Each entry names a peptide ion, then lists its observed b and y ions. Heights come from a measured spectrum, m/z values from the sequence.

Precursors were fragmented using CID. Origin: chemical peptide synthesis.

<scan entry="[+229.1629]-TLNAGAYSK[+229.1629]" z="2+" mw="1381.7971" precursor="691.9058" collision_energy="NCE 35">
<mz>331.218 376.276 444.302 463.308 558.345 626.371 629.382 686.403 697.408 754.430 757.441 825.467 920.504 939.510 1007.536 1052.594</mz>
<ab>41.0 26.0 33.0 45.0 65.0 59.0 57.0 13.0 9.0 100.0 49.0 61.0 36.0 83.0 20.0 55.0</ab>
<ion>"b1" "y1" "b2" "y2" "b3" "y3" "b4" "b5" "y4" "y5" "b6" "y6" "b7" "y7" "b8" "y8"</ion>
</scan>

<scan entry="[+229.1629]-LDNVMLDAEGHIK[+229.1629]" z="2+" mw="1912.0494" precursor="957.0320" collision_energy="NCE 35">
<mz>343.254 376.276 458.281 489.360 499.777 572.324 621.839 626.419 671.393 683.440 712.856 728.395 769.398 785.908 802.433 812.483 883.520 915.517 998.547 1030.544 1101.581 1111.631 1230.624 1242.671 1287.645 1341.740 1424.704 1455.783 1537.788 1570.810</mz>
<ab>7.0 41.0 42.0 27.0 1.0 21.0 2.0 13.0 46.0 48.0 6.0 4.0 6.0 9.0 26.0 11.0 96.0 23.0 29.0 100.0 18.0 14.0 38.0 39.0 16.0 6.0 17.0 30.0 17.0 7.0</ab>
<ion>"b1" "y1" "b2" "y2" "y7++" "b3" "y9++" "y3" "b4" "y4" "b11++" "y11++" "b12++" "y12++" "b5" "y5" "y6" "b6" "y7" "b7" "b8" "y8" "b9" "y9" "b10" "y10" "b11" "y11" "b12" "y12"</ion>
</scan>

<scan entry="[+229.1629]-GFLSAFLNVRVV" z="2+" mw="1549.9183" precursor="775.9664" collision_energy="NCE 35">
<mz>287.192 373.256 423.763 434.260 472.324 502.798 547.344 559.340 586.367 632.874 634.376 667.893 699.451 705.413 717.427 846.520 852.482 917.557 965.566 1004.589 1079.609 1117.673 1178.677 1264.741</mz>
<ab>4.0 1.0 10.0 11.0 2.0 1.0 11.0 2.0 7.0 5.0 11.0 100.0 12.0 23.0 95.0 8.0 26.0 8.0 14.0 16.0 15.0 15.0 6.0 5.0</ab>
<ion>"b1" "y3" "y7++" "b2" "y4" "y9++" "b3" "y10++" "y5" "y11++" "b4" "b10++" "y6" "b5" "b11++" "y7" "b6" "y8" "b7" "y9" "b8" "y10" "b9" "y11"</ion>
</scan>

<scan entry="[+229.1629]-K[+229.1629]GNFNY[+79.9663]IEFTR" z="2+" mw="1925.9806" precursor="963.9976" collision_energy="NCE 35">
<mz>276.167 423.235 510.306 511.721 552.278 587.428 631.820 644.450 665.362 688.362 752.884 758.492 826.418 876.942 905.561 908.391 1019.604 1022.434 1169.503 1262.634 1283.546 1340.567 1375.718 1504.760 1651.829 1752.876</mz>
<ab>2.0 30.0 7.0 1.0 17.0 72.0 8.0 17.0 15.0 14.0 34.0 31.0 16.0 39.0 100.0 21.0 14.0 15.0 28.0 14.0 19.0 78.0 12.0 35.0 7.0 10.0</ab>
<ion>"y2" "y3" "b5++" "y7++" "y4" "b1" "b6++" "b2" "y5" "b7++" "b8++" "b3" "b9++" "b10++" "b4" "y6" "b5" "y7" "y8" "b6" "y9" "y10" "b7" "b8" "b9" "b10"</ion>
</scan>

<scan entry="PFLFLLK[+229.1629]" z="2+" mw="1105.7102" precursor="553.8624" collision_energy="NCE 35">
<mz>245.128 358.213 375.260 376.276 431.802 489.360 505.281 602.444 618.365 731.449 749.512 862.596 1009.665</mz>
<ab>23.0 41.0 3.0 91.0 8.0 100.0 37.0 52.0 70.0 49.0 40.0 21.0 3.0</ab>
<ion>"b2" "b3" "y4++" "y1" "y5++" "y2" "b4" "y3" "b5" "b6" "y4" "y5" "y6"</ion>
</scan>

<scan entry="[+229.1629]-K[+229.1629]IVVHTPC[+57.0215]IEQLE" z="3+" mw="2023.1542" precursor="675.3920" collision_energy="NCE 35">
<mz>261.145 449.828 518.246 568.881 617.408 697.423 753.965 818.486 882.516 888.413 939.058 1136.756</mz>
<ab>9.1 4.5 18.2 36.4 31.8 13.6 31.8 81.9 100.0 4.5 13.6 4.5</ab>
<ion>"y2" "b4++" "y4" "b6++" "b7++" "b8++" "b9++" "b10++" "b11++" "y7" "b12++" "b6"</ion>
</scan>

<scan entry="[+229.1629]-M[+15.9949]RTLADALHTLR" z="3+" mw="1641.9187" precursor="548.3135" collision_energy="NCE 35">
<mz>467.255 526.310 533.307 710.431 734.911</mz>
<ab>100.0 40.0 20.0 80.0 20.0</ab>
<ion>"b6++" "y4" "b2" "y6" "b11++"</ion>
</scan>

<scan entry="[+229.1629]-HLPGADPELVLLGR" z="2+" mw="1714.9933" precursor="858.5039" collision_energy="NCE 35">
<mz>367.229 458.309 480.313 523.777 557.377 580.319 629.853 634.387 670.461 675.393 686.395 705.424 820.451 896.556 1011.583 1046.547 1082.620 1139.642 1159.631 1236.695 1258.699 1349.779</mz>
<ab>25.0 2.0 41.0 3.0 1.0 5.0 4.0 1.0 7.0 1.0 2.0 3.0 63.0 100.0 2.0 2.0 1.0 3.0 1.0 72.0 2.0 12.0</ab>
<ion>"b1" "y4" "b2" "b8++" "y5" "b9++" "b10++" "b4" "y6" "y13++" "b11++" "b5" "b6" "y8" "y9" "b8" "y10" "y11" "b9" "y12" "b10" "y13"</ion>
</scan>